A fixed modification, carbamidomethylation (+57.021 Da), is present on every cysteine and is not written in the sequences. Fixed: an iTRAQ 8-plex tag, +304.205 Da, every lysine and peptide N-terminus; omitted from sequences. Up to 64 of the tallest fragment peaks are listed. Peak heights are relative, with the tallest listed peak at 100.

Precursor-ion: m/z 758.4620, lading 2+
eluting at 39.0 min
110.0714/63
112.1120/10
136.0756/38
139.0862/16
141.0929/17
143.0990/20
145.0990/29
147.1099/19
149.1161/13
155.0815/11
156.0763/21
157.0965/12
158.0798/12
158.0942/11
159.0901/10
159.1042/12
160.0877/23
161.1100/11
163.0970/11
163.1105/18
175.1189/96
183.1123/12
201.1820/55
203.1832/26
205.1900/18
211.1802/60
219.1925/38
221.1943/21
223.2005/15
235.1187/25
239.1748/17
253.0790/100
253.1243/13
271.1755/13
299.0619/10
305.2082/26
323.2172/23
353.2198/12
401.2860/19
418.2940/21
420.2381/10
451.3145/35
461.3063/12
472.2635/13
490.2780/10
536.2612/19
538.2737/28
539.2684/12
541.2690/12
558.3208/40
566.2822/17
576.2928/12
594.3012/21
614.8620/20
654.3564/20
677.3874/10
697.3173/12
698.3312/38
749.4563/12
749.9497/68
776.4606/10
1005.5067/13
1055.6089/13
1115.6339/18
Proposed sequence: RSEVPLELIR
Confidence: 0.98
Modifications: only the fixed ones
Formula: C60[13C]7H118N19[15N]O19
Intensity explained: 22%
Backbone bonds with an ion: 6 of 9
Ion assignments: [(158.0942, "y1-NH3+"), (175.1189, "y1+"), (271.1755, "y2-NH3+"), (401.2860, "y3+"), (558.3208, "b7++"), (614.8620, "b8++"), (677.3874, "b3+"), (749.4563, "parent-H2O++"), (749.9497, "parent-NH3++"), (776.4606, "b4+"), (1055.6089, "y9+"), (1115.6339, "b7+")]

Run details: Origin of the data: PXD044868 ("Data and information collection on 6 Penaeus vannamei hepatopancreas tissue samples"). Sample species: Penaeus vannamei. Conditions of this sample: material: hepatopancreas; treatment: white spot syndrome virus infection; time: 12 h post infection. Proteins were subjected to digestion with trypsin. Instrument: Q Exactive HF.